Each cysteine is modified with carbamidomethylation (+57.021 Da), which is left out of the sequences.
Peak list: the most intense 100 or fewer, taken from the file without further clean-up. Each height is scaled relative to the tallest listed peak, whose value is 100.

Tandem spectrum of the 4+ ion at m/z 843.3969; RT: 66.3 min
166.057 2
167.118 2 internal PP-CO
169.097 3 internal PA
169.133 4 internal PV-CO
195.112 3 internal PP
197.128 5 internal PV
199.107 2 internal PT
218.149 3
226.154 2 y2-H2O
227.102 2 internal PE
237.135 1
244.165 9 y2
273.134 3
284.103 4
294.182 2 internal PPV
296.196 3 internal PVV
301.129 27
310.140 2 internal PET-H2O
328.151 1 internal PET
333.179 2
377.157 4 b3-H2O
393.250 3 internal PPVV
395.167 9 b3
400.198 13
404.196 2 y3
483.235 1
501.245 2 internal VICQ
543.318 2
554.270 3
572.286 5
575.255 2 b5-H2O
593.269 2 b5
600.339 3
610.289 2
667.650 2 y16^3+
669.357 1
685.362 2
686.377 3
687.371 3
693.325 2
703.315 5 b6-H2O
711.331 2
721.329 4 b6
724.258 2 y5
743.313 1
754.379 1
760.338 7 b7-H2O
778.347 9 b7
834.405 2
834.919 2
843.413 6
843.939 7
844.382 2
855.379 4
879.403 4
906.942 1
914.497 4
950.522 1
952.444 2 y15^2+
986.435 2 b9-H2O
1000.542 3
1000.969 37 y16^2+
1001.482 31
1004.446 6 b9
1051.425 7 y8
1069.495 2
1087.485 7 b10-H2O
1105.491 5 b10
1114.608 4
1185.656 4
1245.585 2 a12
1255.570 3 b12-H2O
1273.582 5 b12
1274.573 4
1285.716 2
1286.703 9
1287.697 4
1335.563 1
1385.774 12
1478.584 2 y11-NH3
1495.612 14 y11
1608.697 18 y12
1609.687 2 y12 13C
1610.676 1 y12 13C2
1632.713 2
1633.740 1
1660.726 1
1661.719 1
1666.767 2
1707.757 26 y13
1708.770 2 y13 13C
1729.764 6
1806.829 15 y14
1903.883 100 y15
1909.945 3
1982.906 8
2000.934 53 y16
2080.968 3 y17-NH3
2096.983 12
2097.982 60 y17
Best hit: EQHPTQGPETPAPPPVVICQRPVMCCCPK
Posterior probability: 99%
Chemical formula: C142H228N42O43S5 | Calculated monoisotopic mass: 3369.5549 Da | Share of listed intensity explained: 67% | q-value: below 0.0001 | Measured neutral mass: 3369.558 Da

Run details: The sample: organism: Cuerna striata; material: spermatostyles (pooled from several males); extract: SDS-PAGE gel slice, in-gel tryptic digest; fraction: gel slice 4. The peptides come from proteins digested with trypsin. The mass spectrometer was Orbitrap Fusion Lumos.